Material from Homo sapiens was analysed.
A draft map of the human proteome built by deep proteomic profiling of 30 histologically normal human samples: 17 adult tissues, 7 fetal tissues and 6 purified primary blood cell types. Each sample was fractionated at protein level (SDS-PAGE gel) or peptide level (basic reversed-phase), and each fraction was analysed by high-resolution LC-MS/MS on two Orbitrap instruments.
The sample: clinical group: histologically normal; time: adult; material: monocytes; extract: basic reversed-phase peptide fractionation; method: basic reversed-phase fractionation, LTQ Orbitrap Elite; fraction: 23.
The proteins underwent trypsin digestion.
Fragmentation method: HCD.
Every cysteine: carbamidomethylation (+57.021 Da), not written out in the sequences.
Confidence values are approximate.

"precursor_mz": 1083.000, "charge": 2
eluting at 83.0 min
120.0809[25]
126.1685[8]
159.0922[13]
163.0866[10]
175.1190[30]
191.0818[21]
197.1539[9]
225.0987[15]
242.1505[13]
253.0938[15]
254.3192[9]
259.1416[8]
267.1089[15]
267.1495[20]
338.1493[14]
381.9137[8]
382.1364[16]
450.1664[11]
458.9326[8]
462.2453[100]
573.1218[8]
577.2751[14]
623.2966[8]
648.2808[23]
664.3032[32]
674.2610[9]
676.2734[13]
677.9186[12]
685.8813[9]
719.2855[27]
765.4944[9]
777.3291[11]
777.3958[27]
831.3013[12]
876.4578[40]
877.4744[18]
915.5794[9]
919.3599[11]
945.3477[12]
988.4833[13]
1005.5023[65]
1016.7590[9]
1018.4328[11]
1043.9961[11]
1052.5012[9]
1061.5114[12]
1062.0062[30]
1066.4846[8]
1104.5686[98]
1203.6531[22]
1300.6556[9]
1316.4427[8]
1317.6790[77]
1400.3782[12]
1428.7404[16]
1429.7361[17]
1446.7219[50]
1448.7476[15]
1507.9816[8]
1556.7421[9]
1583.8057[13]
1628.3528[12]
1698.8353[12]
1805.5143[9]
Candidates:
  (+43.01)-FFEDHENVVEVLSDWTR (confident)
Formula: C97H137N25O32 | Monoisotopic mass: 2163.9861 Da | Bonds covered: 15 of 16 | Organism: Homo sapiens | Order taken from the database: W15-T16
Interpreted peaks: 120.0809 immonium F, 159.0922 immonium W, 163.0866 a1, 175.1190 y1, 191.0818 b1, 225.0987 internal DH-CO, 253.0938 internal DH, 259.1416 y2-NH3, 267.1089 internal HE, 338.1493 b2, 382.1364 internal EDH, 462.2453 y3, 577.2751 y4, 664.3032 y5, 719.2855 b5, 777.3958 y6, 876.4578 y7, 945.3477 b7-NH3, 988.4833 y8-NH3, 1005.5023 y8, 1104.5686 y9, 1203.6531 y10, 1300.6556 y11-NH3, 1317.6790 y11, 1446.7219 y12, 1583.8057 y13, 1698.8353 y14